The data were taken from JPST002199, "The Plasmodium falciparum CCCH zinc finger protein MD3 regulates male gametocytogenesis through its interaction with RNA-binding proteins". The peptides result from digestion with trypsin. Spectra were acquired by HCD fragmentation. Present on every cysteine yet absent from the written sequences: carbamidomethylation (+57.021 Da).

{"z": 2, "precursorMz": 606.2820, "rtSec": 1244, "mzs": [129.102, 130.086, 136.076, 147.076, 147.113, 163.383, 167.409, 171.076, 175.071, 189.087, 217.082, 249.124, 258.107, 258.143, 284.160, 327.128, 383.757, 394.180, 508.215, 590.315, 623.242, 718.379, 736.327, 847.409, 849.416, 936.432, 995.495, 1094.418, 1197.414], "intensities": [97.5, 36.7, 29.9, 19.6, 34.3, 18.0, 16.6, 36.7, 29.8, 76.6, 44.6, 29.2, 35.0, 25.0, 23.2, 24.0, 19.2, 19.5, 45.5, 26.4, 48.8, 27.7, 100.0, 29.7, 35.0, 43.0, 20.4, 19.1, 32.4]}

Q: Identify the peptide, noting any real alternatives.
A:
1) SSTSLLDNCSK (0.99)

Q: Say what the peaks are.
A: 129.102: y1-H2O, 130.086: y1-NH3, 147.076: a2, 147.113: y1, 171.076: int(ST-H2O), 175.071: b2, 189.087: int(ST), 258.107: b3-H2O, 394.180: y3, 508.215: y4, 623.242: y5, 736.327: y6, 849.416: y7, 936.432: y8

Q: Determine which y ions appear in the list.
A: y1, y3, y4, y5, y6, y7 and y8.

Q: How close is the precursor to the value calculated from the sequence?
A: Expected m/z 606.2823; deviation -0.4 ppm.

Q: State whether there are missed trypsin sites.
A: None were missed.